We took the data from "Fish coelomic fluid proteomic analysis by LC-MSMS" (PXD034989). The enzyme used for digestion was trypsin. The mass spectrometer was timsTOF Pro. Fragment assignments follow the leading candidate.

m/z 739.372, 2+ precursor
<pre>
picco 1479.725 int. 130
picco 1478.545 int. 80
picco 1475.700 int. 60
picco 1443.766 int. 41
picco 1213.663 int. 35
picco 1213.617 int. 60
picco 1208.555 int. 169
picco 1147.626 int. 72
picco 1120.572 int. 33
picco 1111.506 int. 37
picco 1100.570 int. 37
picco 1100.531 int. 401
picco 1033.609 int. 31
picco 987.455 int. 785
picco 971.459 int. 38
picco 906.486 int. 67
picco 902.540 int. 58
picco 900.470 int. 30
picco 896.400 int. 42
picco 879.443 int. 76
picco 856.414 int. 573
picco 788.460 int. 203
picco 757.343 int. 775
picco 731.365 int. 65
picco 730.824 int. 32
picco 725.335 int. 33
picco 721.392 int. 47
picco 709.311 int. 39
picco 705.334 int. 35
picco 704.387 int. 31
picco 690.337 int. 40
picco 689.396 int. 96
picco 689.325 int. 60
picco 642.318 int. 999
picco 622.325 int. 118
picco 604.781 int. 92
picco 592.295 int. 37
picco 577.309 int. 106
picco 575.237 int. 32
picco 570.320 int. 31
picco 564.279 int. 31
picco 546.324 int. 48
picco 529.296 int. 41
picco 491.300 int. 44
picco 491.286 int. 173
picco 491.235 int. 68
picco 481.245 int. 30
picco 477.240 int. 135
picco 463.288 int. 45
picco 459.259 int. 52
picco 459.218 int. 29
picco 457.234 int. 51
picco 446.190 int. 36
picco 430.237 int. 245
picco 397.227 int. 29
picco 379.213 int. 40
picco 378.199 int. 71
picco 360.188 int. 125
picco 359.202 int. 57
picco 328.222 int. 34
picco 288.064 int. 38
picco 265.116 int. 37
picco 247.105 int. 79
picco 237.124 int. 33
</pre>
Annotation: y3 +PSR = 359.202, y4 +A = 430.237, y6 +PD = 642.318, y7 +D = 757.343, y8 +V = 856.414, y9 +M = 987.455, y10 +L = 1100.531, y11 +L = 1213.617, b2 +YT = 265.116, b3 +L = 378.199, b4 +L = 491.286, b5 +M = 622.325, b6 +V = 721.392, b2-H2O = 247.105, b3-H2O = 360.188, a2 = 237.124, a4 = 463.288, internal TLL = 328.222, internal TLLM = 459.259
Peptide matches:
1. YTLLMVDPDAPSR (very strong)
PTMs: none; Chemical formula: C65H104N16O21S; Calculated monoisotopic mass: 1476.7283 Da; Backbone bonds with an ion: 8 of 12; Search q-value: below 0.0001; Precursor neutral mass: 1476.729 Da